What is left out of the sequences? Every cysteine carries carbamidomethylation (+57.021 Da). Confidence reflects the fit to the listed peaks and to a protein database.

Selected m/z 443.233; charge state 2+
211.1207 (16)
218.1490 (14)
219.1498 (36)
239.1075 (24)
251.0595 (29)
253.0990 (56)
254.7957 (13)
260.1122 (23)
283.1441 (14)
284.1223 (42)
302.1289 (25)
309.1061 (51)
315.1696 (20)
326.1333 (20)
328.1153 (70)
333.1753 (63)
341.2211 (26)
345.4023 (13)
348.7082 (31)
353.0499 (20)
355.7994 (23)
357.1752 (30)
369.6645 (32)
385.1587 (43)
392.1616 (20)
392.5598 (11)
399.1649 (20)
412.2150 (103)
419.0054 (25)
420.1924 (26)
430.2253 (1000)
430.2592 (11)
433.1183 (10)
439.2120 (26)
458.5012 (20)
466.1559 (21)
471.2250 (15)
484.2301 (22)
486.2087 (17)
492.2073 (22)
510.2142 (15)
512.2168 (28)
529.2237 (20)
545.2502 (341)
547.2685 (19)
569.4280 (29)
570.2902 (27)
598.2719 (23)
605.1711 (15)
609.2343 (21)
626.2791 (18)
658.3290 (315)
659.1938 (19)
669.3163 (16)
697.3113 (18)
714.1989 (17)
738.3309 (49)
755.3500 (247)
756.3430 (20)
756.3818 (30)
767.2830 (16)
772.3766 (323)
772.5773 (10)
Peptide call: LNIDPDAK, probability 99%
PTMs: none
Source protein: Endoplasmin (HSP90B1, Q95M18)
Residues: 747-754
Organism: Bos taurus
Termini: one end was not made by the enzyme
Order not fixed by the main ion series: A7-K8
Marked peaks:
211.1207 (16) ?
218.1490 (14) y2
219.1498 (36) ?
239.1075 (24) ?
251.0595 (29) ?
253.0990 (56) ?
254.7957 (13) ?
260.1122 (23) ?
283.1441 (14) ?
284.1223 (42) PDA internal
302.1289 (25) ?
309.1061 (51) ?
315.1696 (20) y3-H2O
326.1333 (20) ?
328.1153 (70) ?
333.1753 (63) y3
341.2211 (26) b3
345.4023 (13) ?
348.7082 (31) ?
353.0499 (20) ?
355.7994 (23) ?
357.1752 (30) ?
369.6645 (32) ?
385.1587 (43) ?
392.1616 (20) ?
392.5598 (11) ?
399.1649 (20) ?
412.2150 (103) y4-H2O
419.0054 (25) ?
420.1924 (26) ?
430.2253 (1000) y4
430.2592 (11) ?
433.1183 (10) ?
439.2120 (26) b4-NH3
458.5012 (20) ?
466.1559 (21) ?
471.2250 (15) ?
484.2301 (22) ?
486.2087 (17) ?
492.2073 (22) ?
510.2142 (15) ?
512.2168 (28) ?
529.2237 (20) ?
545.2502 (341) y5
547.2685 (19) ?
569.4280 (29) ?
570.2902 (27) ?
598.2719 (23) ?
605.1711 (15) ?
609.2343 (21) ?
626.2791 (18) ?
658.3290 (315) y6
659.1938 (19) ?
669.3163 (16) ?
697.3113 (18) ?
714.1989 (17) ?
738.3309 (49) ?
755.3500 (247) y7-NH3
756.3430 (20) ?
756.3818 (30) ?
767.2830 (16) ?
772.3766 (323) y7
772.5773 (10) ?

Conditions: Sample origin: Bos taurus. Sample conditions: strain: Holstein (donor dams); material: pooled embryos; setting: developed in vivo; time: 8-12 cell stage. Peptides were produced with trypsin as the protease. Measurements were performed with timsTOF Pro as the instrument.